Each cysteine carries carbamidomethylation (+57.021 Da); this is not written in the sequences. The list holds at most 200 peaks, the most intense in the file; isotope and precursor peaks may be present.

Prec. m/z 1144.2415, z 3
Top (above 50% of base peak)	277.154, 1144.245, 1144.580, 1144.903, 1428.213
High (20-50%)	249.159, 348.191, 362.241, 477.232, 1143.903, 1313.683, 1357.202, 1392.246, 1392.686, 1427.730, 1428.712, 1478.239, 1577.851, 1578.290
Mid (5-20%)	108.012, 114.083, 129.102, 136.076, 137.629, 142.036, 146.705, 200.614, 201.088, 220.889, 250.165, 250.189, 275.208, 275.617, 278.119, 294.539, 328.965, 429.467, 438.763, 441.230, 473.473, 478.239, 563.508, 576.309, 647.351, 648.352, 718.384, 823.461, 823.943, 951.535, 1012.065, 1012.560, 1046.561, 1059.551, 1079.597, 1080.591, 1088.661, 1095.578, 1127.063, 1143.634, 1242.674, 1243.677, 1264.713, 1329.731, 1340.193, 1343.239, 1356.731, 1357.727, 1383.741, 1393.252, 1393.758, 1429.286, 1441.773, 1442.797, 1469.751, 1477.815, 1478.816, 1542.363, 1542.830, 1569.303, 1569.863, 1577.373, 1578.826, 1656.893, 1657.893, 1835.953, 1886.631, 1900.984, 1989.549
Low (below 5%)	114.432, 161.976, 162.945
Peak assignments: y2+ = 275.208, y3+ = 362.241, y8+ = 951.535, y9+ = 1079.597, y11+ = 1313.683, y24++ = 1357.202, y25++ = 1392.686, y26++ = 1428.213, b2+ = 277.154, b3+ = 348.191, b4+ = 477.232, b5+ = 576.309, b6+ = 647.351, b7+ = 718.384, y1-H2O+ = 129.102, y29-NH3++ = 1569.303, a2+ = 249.159, p+++ = 1144.245, imm. Y = 136.076, a2+ M+1 = 250.165, b4+ M+1 = 478.239, b6+ M+1 = 648.352, y9+ M+1 = 1080.591, p+++ M+1 = 1144.580, y26++ M+1 = 1428.712
Top candidate: YLAEVAAGDDKKGIVDQ[Deamidated]SQQAYQEAFEISKK (speculative) / YLAEVAAGDDKKGIVDQSQQ[Deamidated]AYQEAFEISKK (speculative) / YLAEVAAGDDKKGIVDQSQ[Deamidated]QAYQEAFEISKK (speculative) / YLAEVAAGDDKKGIVDQSQQAYQEAFEISKK picked at isotope +1 (speculative)
Source protein: 14-3-3 protein zeta/delta (YWHAZ, P63104)
Location: 128-158
Taxon: Homo sapiens

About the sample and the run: The sample material stems from Homo sapiens. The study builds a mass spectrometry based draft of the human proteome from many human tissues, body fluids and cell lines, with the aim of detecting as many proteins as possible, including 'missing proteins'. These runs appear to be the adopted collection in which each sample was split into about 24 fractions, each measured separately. Protease used: trypsin. Fragmentation method: HCD.